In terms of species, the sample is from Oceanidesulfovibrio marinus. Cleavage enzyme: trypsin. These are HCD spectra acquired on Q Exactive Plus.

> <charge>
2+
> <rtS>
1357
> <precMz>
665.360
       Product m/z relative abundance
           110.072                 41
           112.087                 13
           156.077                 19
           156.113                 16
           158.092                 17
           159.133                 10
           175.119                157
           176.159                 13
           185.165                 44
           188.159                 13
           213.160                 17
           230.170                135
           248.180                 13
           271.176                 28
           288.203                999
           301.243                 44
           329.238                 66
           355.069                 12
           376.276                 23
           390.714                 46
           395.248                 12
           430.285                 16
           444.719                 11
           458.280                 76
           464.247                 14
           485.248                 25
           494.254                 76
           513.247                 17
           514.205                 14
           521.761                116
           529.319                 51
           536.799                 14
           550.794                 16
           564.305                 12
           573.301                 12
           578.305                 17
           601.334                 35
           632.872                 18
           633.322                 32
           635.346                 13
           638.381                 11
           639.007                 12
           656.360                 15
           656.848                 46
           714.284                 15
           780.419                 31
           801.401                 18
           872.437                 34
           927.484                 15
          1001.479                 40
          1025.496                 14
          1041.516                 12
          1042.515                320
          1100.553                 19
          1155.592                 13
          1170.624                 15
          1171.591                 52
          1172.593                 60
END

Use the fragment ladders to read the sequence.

Precursor (2+) at m/z 665.360: neutral mass 1328.705 Da.

Start at 19.018 (water plus a proton) and follow the y series from the C-terminus:
y1 175.119: +156.101 = R
y2 288.203: +113.084 = L/I
y? 801.401: +513.198 = unidentified residues
y? 872.437: +71.036 = A
y? 1001.479: +129.042 = E
Final y -> MH+: 328.23 = V with the terminal +229.16

b series | from N-terminus | start H+ (1.007):
b1 329.238: +328.231 = V with the terminal +229.16
b2 458.280: +129.042 = E
b3 529.319: +71.039 = A
b5 780.419: +251.100 = a gap, perhaps H + N
b6 927.484: +147.065 = F
b7 1042.515: +115.031 = D
b8 1155.592: +113.077 = L/I
Final b -> MH+ less water: 156.11 = R

Partial sequence: (+229.16)-VEA<gap 251.100>FDLR. Mass does not tell L from I, so L stands for either.

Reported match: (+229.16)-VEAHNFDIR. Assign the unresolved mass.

251.100 = HN (calculated 251.102)
Whole peptide: calculated 1328.704 Da, measured 1328.705.

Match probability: 99%
Ion assignments: 175.119: y1 +R; 288.203: y2 +I; 801.401: y6; 872.437: y7 +A; 1001.479: y8 +E; 329.238: b1 +(+229.16)-V; 458.280: b2 +E; 529.319: b3 +A; 780.419: b5 +HN; 390.714: b5^2; 927.484: b6 +F; 464.247: b6^2; 1042.515: b7 +D; 521.761: b7^2; 1155.592: b8 +I; 578.305: b8^2; 158.092: y1-NH3; 271.176: y2-NH3; 1025.496: b7-NH3; 513.247: b7-NH3^2; 301.243: a1; 430.285: a2; 656.848: prec-NH3^2; 514.205: int(HNFD); 110.072: immonium H; 112.087: immonium R-NH3; 230.170: tag ion